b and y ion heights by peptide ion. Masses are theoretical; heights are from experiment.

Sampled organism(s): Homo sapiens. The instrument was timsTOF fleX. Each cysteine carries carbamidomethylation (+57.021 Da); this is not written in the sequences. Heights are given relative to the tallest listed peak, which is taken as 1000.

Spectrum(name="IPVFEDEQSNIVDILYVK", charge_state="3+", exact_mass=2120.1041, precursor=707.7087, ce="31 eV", data=[(409.245, 341, "y3"), (425.258, 676, "y7^2"), (457.281, 385, "b4"), (481.800, 450, "y8^2"), (522.329, 280, "y4"), (586.324, 236, "b5"), (635.413, 385, "y5"), (646.366, 231, "y11^2"), (701.350, 665, "b6"), (750.440, 912, "y6"), (830.393, 423, "b7"), (849.508, 1000, "y7"), (958.452, 346, "b8"), (962.592, 396, "y8"), (1045.484, 308, "b9"), (1076.635, 368, "y9"), (1159.527, 907, "b10"), (1163.667, 264, "y10"), (1272.611, 154, "b11")])

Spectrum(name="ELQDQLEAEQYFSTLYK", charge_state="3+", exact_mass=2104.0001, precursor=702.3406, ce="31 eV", data=[(461.239, 438, "y7^2"), (486.219, 411, "b4"), (524.308, 521, "y4"), (525.269, 808, "y8^2"), (611.340, 801, "y5"), (614.278, 397, "b5"), (625.309, 1000, "y10^2"), (689.830, 665, "y11^2"), (727.362, 308, "b6"), (746.372, 562, "y12^2"), (758.408, 911, "y6"), (810.401, 575, "y13^2"), (856.405, 486, "b7"), (921.472, 651, "y7"), (927.442, 144, "b8"), (1049.530, 582, "y8"), (1056.484, 425, "b9"), (1178.573, 418, "y9"), (1184.543, 514, "b10"), (1249.610, 370, "y10"), (1347.606, 219, "b11"), (1494.675, 384, "b12")])

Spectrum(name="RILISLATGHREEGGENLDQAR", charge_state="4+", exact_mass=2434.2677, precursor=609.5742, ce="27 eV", data=[(374.215, 431, "y3"), (434.784, 472, "b8^2"), (489.242, 667, "y4"), (496.361, 368, "b4"), (583.393, 431, "b5"), (602.326, 590, "y5"), (609.273, 1000, "y11^2"), (687.324, 514, "y12^2"), (696.477, 431, "b6"), (716.369, 431, "y6"), (755.853, 306, "y13^2"), (767.514, 611, "b7"), (784.364, 674, "y14^2"), (795.939, 493, "b15^2"), (834.888, 431, "y15^2"), (845.411, 69, "y7"), (860.460, 465, "b16^2"), (870.406, 681, "y16^2"), (917.482, 486, "b17^2"), (959.454, 319, "y9"), (970.464, 194, "y18^2"), (1088.497, 285, "y10")])

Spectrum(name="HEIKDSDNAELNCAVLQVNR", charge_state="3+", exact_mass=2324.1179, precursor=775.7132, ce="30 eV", data=[(267.109, 335, "b2"), (388.230, 432, "y3"), (413.190, 352, "b7^2"), (480.258, 472, "y8^2"), (505.731, 494, "b9^2"), (516.289, 443, "y4"), (570.252, 580, "b10^2"), (623.315, 74, "b5"), (626.794, 381, "b11^2"), (629.373, 1000, "y5"), (658.343, 511, "y11^2"), (683.815, 386, "b12^2"), (693.862, 295, "y12^2"), (728.441, 369, "y6"), (750.883, 500, "y13^2"), (763.831, 477, "b13^2"), (799.349, 62, "b14^2"), (799.478, 131, "y7"), (825.374, 585, "b7"), (848.883, 619, "b15^2"), (905.425, 301, "b16^2"), (939.417, 574, "b8"), (959.509, 210, "y8"), (969.455, 295, "b17^2"), (1018.989, 284, "b18^2"), (1073.552, 403, "y9"), (1094.537, 341, "y19^2"), (1186.636, 233, "y10"), (1252.580, 216, "b11"), (1315.679, 159, "y11")])

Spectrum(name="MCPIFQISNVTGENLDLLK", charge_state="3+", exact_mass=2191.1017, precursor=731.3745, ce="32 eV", data=[(292.078, 550, "b2"), (373.281, 640, "y3"), (502.215, 240, "b4"), (649.284, 900, "b5"), (651.849, 750, "y12^2"), (708.391, 670, "y13^2"), (715.435, 600, "y6"), (777.342, 660, "b6"), (890.426, 270, "b7"), (901.499, 840, "y8"), (902.496, 1000, "y16^2"), (1002.547, 680, "y9"), (1101.615, 330, "y10"), (1190.570, 650, "b10"), (1215.658, 530, "y11"), (1302.690, 230, "y12")])

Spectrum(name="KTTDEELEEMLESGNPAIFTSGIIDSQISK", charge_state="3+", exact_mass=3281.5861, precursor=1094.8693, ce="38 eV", data=[(234.145, 680, "y2"), (475.287, 117, "y4"), (524.288, 107, "y10^2"), (562.320, 505, "y5"), (660.305, 476, "b11^2"), (677.346, 476, "y6"), (724.827, 922, "b12^2"), (788.933, 447, "y15^2"), (790.430, 505, "y7"), (917.981, 903, "y18^2"), (937.920, 1000, "b17^2"), (994.462, 874, "b18^2"), (1047.568, 495, "y10"), (1067.996, 815, "b19^2"), (1075.479, 340, "b9"), (1118.520, 262, "b20^2"), (1303.631, 825, "b24^2"), (1361.144, 757, "b25^2"), (1592.700, 563, "b14")])

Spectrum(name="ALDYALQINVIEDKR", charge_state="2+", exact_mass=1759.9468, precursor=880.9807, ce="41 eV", data=[(303.214, 664, "y2"), (463.219, 350, "b4"), (534.256, 460, "b5"), (647.340, 394, "b6"), (660.367, 182, "y5"), (775.398, 292, "b7"), (873.479, 416, "y7"), (1114.621, 1000, "y9")])

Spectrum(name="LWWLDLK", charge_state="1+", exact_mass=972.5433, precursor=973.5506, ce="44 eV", data=[(260.197, 605, "y2"), (300.171, 1000, "b2"), (375.224, 486, "y3"), (486.250, 416, "b3"), (488.308, 556, "y4"), (599.334, 493, "b4"), (674.387, 993, "y5"), (714.361, 77, "b5"), (827.445, 260, "b6"), (860.466, 352, "y6")])

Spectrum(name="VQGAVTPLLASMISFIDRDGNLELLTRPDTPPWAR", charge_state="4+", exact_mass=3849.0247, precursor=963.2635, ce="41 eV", data=[(228.134, 510, "b2"), (285.156, 162, "b3"), (356.193, 490, "b4"), (455.261, 1000, "b5"), (556.309, 600, "b6"), (766.446, 48, "b8"), (879.530, 281, "b9"), (939.468, 305, "y8"), (1054.056, 390, "y18^2")])

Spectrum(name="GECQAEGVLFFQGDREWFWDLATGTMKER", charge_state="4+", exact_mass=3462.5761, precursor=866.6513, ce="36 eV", data=[(347.102, 558, "b3"), (411.711, 633, "y7^2"), (447.229, 1000, "y8^2"), (475.161, 503, "b4"), (503.771, 769, "y9^2"), (546.198, 88, "b5"), (561.285, 633, "y10^2"), (654.324, 816, "y11^2"), (675.240, 374, "b6"), (721.366, 347, "y6"), (732.262, 381, "b7"), (820.898, 354, "y13^2"), (822.414, 388, "y7"), (831.330, 551, "b8"), (893.451, 197, "y8"), (944.414, 184, "b9"), (1006.535, 156, "y9"), (1078.978, 476, "b18^2"), (1229.531, 728, "b20^2"), (1260.592, 354, "y20^2"), (1317.134, 415, "y21^2"), (1366.610, 259, "b12")])

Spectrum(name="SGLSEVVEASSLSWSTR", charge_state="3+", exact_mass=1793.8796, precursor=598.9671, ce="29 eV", data=[(363.199, 427, "y3"), (462.233, 427, "y8^2"), (474.219, 151, "b5"), (549.278, 379, "y4"), (573.288, 63, "b6"), (636.310, 1000, "y5"), (672.356, 315, "b7"), (749.394, 194, "y6"), (801.399, 233, "b8"), (836.426, 543, "y7"), (854.431, 194, "y16^2"), (872.436, 238, "b9"), (923.458, 262, "y8"), (959.468, 49, "b10"), (994.495, 107, "y9")])

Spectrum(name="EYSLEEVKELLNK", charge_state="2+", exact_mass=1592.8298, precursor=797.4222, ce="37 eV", data=[(261.156, 924, "y2"), (380.145, 1000, "b3"), (487.324, 609, "y4"), (493.229, 762, "b4"), (616.366, 600, "y5"), (622.272, 619, "b5"), (744.461, 638, "y6"), (751.314, 971, "b6"), (843.530, 752, "y7"), (850.383, 657, "b7"), (972.572, 657, "y8"), (978.478, 105, "b8"), (1101.615, 248, "y9"), (1107.520, 695, "b9"), (1214.699, 505, "y10"), (1220.604, 190, "b10"), (1301.731, 95, "y11"), (1447.731, 333, "b12")])

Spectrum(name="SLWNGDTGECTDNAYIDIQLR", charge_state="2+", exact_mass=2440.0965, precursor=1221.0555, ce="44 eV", data=[(416.262, 446, "y3"), (501.246, 431, "b4"), (529.346, 1000, "y4"), (558.267, 677, "b5"), (644.373, 508, "y5"), (673.294, 669, "b6"), (757.457, 362, "y6"), (774.342, 477, "b7"), (920.520, 315, "y7"), (1220.627, 485, "y10"), (1336.511, 415, "b12"), (1450.554, 92, "b13"), (1481.705, 346, "y12"), (1610.748, 85, "y13"), (1684.654, 92, "b15")])

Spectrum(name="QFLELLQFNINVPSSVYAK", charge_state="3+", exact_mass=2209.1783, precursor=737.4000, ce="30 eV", data=[(539.301, 882, "y10^2"), (567.314, 746, "y5"), (631.345, 136, "b5"), (654.346, 600, "y6"), (669.856, 600, "y12^2"), (744.429, 637, "b6"), (751.398, 318, "y7"), (850.467, 227, "y8"), (872.488, 473, "b7"), (964.510, 627, "y9"), (1019.556, 1000, "b8"), (1133.599, 473, "b9"), (1191.637, 682, "y11"), (1246.683, 336, "b10"), (1338.705, 391, "y12"), (1459.794, 528, "b12")])